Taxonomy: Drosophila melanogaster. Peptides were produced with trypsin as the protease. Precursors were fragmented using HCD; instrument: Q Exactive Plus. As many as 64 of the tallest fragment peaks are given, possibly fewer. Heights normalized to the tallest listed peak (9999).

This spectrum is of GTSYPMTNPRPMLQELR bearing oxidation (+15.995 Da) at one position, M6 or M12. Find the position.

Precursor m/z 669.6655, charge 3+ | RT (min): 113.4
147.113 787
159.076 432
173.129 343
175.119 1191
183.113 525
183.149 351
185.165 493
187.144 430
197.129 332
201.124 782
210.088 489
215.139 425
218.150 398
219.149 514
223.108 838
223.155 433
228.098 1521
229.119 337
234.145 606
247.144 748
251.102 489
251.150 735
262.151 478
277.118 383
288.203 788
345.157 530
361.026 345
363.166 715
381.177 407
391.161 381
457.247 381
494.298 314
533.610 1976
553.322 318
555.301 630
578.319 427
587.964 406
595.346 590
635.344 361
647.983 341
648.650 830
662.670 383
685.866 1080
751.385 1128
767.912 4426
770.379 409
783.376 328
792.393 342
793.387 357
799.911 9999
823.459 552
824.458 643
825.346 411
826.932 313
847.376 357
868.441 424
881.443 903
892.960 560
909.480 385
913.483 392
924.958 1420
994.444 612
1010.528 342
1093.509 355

The peptide is GTSYPMTNPRPM[+15.9949]LQELR; the site is M12. The site that agrees with y9²⁺ at 578.319, y10²⁺ at 635.344 and y11²⁺ at 685.866 is M12 and not M6.

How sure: very strong
What each peak is: b2 159.08; y1 175.12; b3-H2O 228.10; y2 288.20; b4-H2O 391.16; y9²⁺ 578.32; y14³⁺ 587.96; y10²⁺ 635.34; y11²⁺ 685.87; y12²⁺ 751.39; y13-CH4SO²⁺ 767.91; y13²⁺ 799.91; y14²⁺ 881.44; y15-CH4SO²⁺ 892.96; y15²⁺ 924.96